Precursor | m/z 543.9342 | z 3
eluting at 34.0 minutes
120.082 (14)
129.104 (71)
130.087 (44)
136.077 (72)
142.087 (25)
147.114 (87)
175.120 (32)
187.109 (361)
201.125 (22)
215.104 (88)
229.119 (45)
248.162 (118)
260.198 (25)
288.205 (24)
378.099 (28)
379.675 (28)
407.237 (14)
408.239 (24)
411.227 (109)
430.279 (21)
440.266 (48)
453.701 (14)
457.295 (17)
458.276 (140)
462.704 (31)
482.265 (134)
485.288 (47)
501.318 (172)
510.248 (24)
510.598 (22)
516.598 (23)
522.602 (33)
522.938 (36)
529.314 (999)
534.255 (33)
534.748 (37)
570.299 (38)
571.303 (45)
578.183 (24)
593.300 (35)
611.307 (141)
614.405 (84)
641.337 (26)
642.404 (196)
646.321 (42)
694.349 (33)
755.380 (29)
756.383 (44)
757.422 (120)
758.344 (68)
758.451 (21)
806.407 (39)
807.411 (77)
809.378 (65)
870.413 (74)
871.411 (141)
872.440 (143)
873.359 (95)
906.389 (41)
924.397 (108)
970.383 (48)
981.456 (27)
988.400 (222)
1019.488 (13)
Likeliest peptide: RISTAIDDM[Oxidation]EAYTK [99%]
Modifications: oxidation on M9
Formula: C68H112N18O26S
Precursor error: +5.6 ppm
Cleavages seen: 10 of 13
From protein: Deoxynucleoside triphosphate triphosphohydrolase SAMHD1 (SAMHD1, Q9Y3Z3)
Residues: 408-421
Species: Homo sapiens
Neutral mass: 1628.781 Da
Order taken from the database: R1-T4
Labelled peaks: 129.10 y1-H2O, 130.09 y1-NH3, 136.08 imm. Y, 147.11 y1, 201.13 int IS, 229.12 int ID, 248.16 y2, 378.10 int DDM[Oxidation], 379.68 y6++, 411.23 y3, 430.28 a4, 440.27 b4-H2O, 458.28 b4, 482.27 y4, 501.32 a5, 510.25 b9++, 522.60 parent-CH4SO+++, 522.94 parent-CH4SO+++ isotope, 529.31 b5, 593.30 y5-H2O, 611.31 y5, 614.41 a6, 642.40 b6, 694.35 y6-CH4SO, 757.42 b7, 758.34 y6, 809.38 y7-CH4SO, 924.40 y8-CH4SO, 970.38 y8-H2O, 988.40 y8, 1019.49 b9

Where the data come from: The material is from Homo sapiens. Acquired with HCD fragmentation.